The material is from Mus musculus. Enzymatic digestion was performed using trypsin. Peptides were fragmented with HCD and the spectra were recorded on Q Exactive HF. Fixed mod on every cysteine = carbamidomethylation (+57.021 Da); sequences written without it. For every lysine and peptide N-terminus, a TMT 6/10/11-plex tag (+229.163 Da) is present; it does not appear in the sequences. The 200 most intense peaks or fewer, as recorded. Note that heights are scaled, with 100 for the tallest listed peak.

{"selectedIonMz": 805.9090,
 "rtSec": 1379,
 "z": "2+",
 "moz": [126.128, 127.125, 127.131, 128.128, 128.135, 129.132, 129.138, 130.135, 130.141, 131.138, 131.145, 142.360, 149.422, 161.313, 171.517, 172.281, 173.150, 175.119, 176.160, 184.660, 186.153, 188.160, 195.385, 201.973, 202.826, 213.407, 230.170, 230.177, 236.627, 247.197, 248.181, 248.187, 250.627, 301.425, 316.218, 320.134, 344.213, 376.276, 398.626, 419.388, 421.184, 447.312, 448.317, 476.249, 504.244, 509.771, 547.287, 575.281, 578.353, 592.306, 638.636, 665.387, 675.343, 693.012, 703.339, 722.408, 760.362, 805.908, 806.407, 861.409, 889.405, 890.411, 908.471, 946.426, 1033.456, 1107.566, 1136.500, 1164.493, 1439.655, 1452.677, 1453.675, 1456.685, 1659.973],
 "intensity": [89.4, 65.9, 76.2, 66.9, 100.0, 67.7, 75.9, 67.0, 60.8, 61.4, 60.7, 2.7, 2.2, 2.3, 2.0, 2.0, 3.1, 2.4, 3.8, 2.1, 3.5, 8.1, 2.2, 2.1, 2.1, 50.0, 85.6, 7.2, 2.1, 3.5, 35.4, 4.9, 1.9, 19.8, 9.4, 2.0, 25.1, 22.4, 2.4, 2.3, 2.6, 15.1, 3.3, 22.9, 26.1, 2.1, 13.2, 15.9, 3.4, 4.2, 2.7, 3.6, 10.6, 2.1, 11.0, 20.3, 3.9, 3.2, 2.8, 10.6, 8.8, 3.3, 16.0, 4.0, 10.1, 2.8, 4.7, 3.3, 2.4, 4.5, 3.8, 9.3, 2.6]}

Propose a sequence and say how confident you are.
1) NCAQGEGSMAK	high, 99%

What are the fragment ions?
- 126.128: reporter
- 127.125: reporter
- 127.131: reporter
- 128.128: reporter
- 128.135: reporter
- 129.132: reporter
- 129.138: reporter
- 130.135: reporter
- 130.141: reporter
- 131.138: reporter
- 131.145: reporter
- 230.170: cleaved tag
- 316.218: a1
- 344.213: b1
- 376.276: y1
- 447.312: y2
- 448.317: y2 isotope
- 476.249: a2
- 504.244: b2
- 547.287: a3
- 575.281: b3
- 578.353: y3
- 665.387: y4
- 675.343: a4
- 703.339: b4
- 722.408: y5
- 760.362: b5
- 805.908: prec^2
- 806.407: prec^2 isotope
- 861.409: a6
- 889.405: b6
- 890.411: b6 isotope
- 908.471: y7
- 946.426: b7
- 1033.456: b8
- 1107.566: y9
- 1136.500: a9
- 1164.493: b9